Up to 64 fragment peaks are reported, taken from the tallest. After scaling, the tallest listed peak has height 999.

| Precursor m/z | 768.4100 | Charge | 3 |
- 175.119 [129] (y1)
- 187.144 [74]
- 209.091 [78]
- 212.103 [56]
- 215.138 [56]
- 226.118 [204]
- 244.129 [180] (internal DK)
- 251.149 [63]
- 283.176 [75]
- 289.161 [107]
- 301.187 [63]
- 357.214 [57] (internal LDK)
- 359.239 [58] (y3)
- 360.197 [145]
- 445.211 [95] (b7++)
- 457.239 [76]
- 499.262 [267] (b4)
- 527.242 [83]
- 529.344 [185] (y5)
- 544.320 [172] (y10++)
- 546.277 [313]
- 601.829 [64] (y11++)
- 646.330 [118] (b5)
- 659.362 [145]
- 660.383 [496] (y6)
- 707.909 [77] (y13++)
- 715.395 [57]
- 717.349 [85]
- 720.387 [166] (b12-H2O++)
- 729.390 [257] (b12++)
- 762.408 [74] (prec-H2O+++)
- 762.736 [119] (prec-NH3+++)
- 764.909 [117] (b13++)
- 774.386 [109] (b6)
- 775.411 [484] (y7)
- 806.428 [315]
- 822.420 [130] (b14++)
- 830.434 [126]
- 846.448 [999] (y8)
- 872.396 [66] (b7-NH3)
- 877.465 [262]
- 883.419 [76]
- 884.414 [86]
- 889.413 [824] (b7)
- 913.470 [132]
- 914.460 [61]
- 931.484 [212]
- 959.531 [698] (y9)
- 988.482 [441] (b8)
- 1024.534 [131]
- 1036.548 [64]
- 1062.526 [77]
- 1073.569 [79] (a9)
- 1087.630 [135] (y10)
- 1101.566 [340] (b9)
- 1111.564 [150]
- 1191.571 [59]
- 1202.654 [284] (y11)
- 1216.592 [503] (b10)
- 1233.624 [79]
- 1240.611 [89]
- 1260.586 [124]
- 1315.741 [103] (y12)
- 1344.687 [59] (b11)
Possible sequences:
- RNLDFQDVLDKLADMGIAIR (confidence 99%)
Modified residues: none
Elemental formula: C100H167N29O31S
Share of listed intensity explained: 68%
Bonds covered: 14 of 19
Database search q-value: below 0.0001
Protein: RNA-splicing ligase RtcB homolog (Rtcb, Q99LF4)
Taxon: Mus musculus
Measured neutral mass: 2302.208 Da

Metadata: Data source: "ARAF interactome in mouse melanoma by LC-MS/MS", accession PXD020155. Derived from Mus musculus. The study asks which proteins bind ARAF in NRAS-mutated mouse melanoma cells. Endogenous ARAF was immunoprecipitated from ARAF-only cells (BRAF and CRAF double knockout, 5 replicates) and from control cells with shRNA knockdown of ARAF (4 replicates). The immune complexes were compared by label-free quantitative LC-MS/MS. Recorded for this sample: strain: NRAS-mutated mouse melanoma cells; material: cultured melanoma cells; medium: HAM F-12 with 10% fetal bovine serum; extract: anti-ARAF immunoprecipitation, on-bead tryptic digest. Proteins were subjected to digestion with trypsin. Spectra from Q Exactive HF-X, fragmentation method HCD.